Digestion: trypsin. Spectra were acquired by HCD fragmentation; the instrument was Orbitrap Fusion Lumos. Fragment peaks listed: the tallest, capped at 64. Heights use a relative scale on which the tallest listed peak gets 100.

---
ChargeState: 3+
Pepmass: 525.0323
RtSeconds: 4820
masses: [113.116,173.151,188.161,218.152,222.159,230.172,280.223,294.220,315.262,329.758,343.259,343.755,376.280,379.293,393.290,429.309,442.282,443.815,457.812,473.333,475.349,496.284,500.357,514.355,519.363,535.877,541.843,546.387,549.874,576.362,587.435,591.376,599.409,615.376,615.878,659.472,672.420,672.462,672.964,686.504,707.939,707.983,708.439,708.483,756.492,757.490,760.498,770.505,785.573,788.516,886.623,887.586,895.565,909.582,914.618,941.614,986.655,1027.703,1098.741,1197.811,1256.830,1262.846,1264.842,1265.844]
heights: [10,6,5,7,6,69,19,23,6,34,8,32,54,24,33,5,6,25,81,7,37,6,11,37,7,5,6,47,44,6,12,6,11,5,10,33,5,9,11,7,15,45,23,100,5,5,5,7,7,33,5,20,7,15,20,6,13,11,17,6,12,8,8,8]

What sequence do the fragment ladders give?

Precursor at m/z 525.0323 and 3+, hence neutral mass 1572.075 Da.

In the y series, reading runs from the C-terminus and begins at water plus a proton (19.018):
y1 376.280: +357.262 = K(+229.16)
y2 475.349: +99.069 = V
y3 546.387: +71.038 = A
y4 659.472: +113.085 = L/I
y5 788.516: +129.044 = E
y6 887.586: +99.070 = V
y7 986.655: +99.069 = V
How far from the last y ion to MH+? 586.43 = K(+229.16) with the terminal +229.16

Start at 1.007 (a proton) and follow the b series from the N-terminus:
b1 587.435: +586.428 = K(+229.16) with the terminal +229.16
b2 686.504: +99.069 = V
b3 785.573: +99.069 = V
b4 914.618: +129.045 = E
b5 1027.703: +113.085 = L/I
b6 1098.741: +71.038 = A
b7 1197.811: +99.070 = V
Remaining mass between the last b ion and MH+ - H2O: 357.26 = K(+229.16)

Record: peptide [TMT6plex]-K[TMT6plex]VVELAVK[TMT6plex], matched; mass 1572.058 Da, calculated. These steps cannot tell L from I.

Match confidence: near certain
Ions assigned: 230.17 = tag ion; 294.22 = b1(2+); 343.76 = b2(2+); 376.28 = y1; 393.29 = b3(2+); 457.81 = b4(2+); 475.35 = y2; 514.36 = b5(2+); 546.39 = y3; 549.87 = b6(2+); 587.44 = b1; 599.41 = b7(2+); 659.47 = y4; 686.50 = b2; 770.51 = y5-H2O; 785.57 = b3; 788.52 = y5; 886.62 = a4; 887.59 = y6; 914.62 = b4; 986.66 = y7; 1027.70 = b5; 1098.74 = b6; 1197.81 = b7